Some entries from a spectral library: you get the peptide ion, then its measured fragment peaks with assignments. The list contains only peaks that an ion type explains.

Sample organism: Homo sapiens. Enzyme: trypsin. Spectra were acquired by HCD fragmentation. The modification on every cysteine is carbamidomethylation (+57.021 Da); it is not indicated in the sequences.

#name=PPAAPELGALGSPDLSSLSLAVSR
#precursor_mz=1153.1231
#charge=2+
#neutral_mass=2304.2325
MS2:
[169.097, 6] [internal PA]
[175.118, 8] [y1+]
[195.112, 12] [b2+]
[240.133, 9] [internal PAA]
[262.149, 8] [y2+]
[266.149, 43] [b3+]
[309.191, 19] [a4+]
[337.186, 100] [b4+]
[432.255, 12] [y4+]
[468.245, 7] [internal PELGA]
[563.281, 25] [b6+]
[581.330, 7] [internal PELGAL]
[648.370, 21] [a7+]
[676.368, 44] [b7+]
[804.422, 26] [b9+]
[917.509, 41] [b10+]
[985.024, 29] [y20++]
[1032.600, 59] [y10+]
[1061.559, 10] [b12+]
[1104.603, 31] [y23++]
[1144.120, 33] [prec-H2O++]
[1144.607, 46] [prec-NH3++]
[1244.682, 66] [y12+]
[1273.646, 27] [b14+]
[1274.649, 32] [b14+ M+1]
[1331.724, 27] [y13+]
[1388.730, 96] [y14+]
[1501.816, 27] [y15+]
[1629.873, 53] [y17+]
[1742.963, 9] [y18+]
[1969.052, 65] [y20+]
Reliability: 99%

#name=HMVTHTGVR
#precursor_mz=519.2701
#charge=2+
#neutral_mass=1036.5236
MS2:
[104.053, 2] [imm. M]
[110.072, 100] [imm. H]
[112.087, 1] [imm. R-NH3]
[175.119, 13] [y1+]
[203.120, 2] [internal MV-CO]
[221.103, 2] [internal TH-H2O]
[231.117, 1] [internal MV]
[239.114, 1] [internal TH]
[241.112, 14] [a2+]
[269.107, 52] [b2+]
[331.209, 4] [y3+]
[335.686, 2] [y6++]
[350.165, 18] [b3-H2O+]
[368.175, 7] [b3+]
[432.260, 6] [y4+]
[450.740, 8] [y8++]
[469.218, 3] [b4+]
[510.264, 7] [prec-H2O++]
[569.316, 9] [y5+]
[670.366, 31] [y6+]
[752.403, 1] [y7-NH3+]
[769.432, 58] [y7+]
[900.472, 26] [y8+]
Reliability: 99%